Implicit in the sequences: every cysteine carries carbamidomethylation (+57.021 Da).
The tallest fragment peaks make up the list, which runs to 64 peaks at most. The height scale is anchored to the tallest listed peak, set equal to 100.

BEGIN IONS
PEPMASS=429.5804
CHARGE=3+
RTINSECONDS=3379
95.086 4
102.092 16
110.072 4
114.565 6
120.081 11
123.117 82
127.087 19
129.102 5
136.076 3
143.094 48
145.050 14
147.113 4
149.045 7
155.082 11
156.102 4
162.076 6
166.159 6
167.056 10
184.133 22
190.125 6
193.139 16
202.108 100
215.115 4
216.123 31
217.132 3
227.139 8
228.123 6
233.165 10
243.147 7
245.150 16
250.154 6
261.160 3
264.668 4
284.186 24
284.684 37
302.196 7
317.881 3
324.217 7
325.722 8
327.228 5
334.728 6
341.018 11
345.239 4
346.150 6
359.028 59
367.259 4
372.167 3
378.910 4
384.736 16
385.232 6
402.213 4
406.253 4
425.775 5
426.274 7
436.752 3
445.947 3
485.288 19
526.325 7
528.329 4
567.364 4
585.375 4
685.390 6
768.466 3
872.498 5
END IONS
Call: GPFIAYHLLQK 0.90
Molecular formula: C63H95N15O14; Theoretical neutral mass: 1285.7183 Da; Matched intensity: 8%; Cleavages seen: 3 of 10; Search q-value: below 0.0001
Labelled peaks: y1 at 147.11, y7 at 872.50, y7^2+ at 436.75, b2 at 155.08, y1-H2O at 129.10, a2 at 127.09, H immonium at 110.07, F immonium at 120.08, Y immonium at 136.08

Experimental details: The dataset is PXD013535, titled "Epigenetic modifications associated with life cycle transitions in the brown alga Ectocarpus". Taxonomy: Ectocarpus siliculosus. The sample: strain: Ec32; material: histones from isolated nuclei; extract: acid-extracted histones, SDS-PAGE gel band, protease digest. The peptides come from proteins digested with trypsin. Run on Q Exactive HF-X, fragmented with HCD.